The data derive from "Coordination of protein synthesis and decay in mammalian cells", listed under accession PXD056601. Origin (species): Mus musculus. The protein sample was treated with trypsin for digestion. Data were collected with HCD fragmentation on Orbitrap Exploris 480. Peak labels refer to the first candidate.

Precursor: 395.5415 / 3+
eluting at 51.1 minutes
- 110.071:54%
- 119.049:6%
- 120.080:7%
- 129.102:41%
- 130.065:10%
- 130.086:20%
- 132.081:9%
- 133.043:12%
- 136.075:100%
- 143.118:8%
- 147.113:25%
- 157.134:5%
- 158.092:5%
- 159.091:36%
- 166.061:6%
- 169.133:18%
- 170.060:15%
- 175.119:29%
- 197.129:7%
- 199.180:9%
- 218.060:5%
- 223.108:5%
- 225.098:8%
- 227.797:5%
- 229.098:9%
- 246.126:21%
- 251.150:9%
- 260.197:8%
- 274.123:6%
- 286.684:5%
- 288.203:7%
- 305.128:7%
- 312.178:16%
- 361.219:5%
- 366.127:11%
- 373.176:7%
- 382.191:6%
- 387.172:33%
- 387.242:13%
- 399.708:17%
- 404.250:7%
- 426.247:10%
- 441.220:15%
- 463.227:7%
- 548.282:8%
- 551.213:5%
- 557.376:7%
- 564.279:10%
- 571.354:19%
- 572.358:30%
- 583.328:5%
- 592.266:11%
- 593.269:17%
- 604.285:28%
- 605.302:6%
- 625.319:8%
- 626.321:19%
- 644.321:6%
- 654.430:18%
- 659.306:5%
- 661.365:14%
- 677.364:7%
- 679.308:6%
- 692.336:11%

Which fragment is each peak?
* 110.071 = immonium H
* 129.102 = y1-H2O
* 130.086 = y1-NH3
* 133.043 = a1
* 147.113 = y1
* 246.126 = a2
* 260.197 = y2
* 274.123 = b2
* 399.708 = y7++
* 404.250 = y4
* 644.321 = y6-NH3

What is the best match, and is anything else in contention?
{"C[+57.0215]IIHQESGLK": 0.99}

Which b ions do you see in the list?
b2.